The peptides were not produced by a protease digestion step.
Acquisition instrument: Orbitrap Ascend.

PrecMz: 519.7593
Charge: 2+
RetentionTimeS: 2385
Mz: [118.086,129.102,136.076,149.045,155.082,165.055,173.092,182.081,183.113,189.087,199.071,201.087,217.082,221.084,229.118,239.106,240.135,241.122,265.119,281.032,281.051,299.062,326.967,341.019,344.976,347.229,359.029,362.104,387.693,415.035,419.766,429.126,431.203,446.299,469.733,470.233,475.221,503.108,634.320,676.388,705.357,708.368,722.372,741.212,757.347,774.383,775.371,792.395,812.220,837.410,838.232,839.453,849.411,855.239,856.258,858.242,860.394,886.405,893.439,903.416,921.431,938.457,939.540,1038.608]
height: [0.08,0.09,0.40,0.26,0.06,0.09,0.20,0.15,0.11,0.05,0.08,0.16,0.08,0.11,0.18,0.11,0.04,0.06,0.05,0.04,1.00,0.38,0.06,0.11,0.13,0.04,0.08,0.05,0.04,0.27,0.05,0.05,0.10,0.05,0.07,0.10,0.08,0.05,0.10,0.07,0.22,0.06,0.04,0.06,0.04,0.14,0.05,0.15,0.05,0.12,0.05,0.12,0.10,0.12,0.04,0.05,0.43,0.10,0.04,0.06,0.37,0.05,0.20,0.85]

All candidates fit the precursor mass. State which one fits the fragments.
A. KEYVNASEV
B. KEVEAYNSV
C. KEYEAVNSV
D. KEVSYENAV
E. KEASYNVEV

Selected: A, KEYVNASEV. Matched b and y ions by option: 5 for A, 2 for B, 2 for C, 2 for D and 3 for E.

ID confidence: near certain
Identified fragments: 118.09 = y1 | 136.08 = immonium Y | 229.12 = y2-H2O | 240.14 = b2-H2O | 241.12 = b2-NH3 | 387.69 = b7-H2O++ | 634.32 = b5 | 705.36 = b6 | 774.38 = b7-H2O | 792.40 = b7 | 893.44 = a8 | 903.42 = b8-H2O | 921.43 = b8
Likely also present: AEYTEVKTV [z=2] - 201.09 = b2 | 347.23 = y3 | 446.30 = y4 | 676.39 = y6 | 839.45 = y7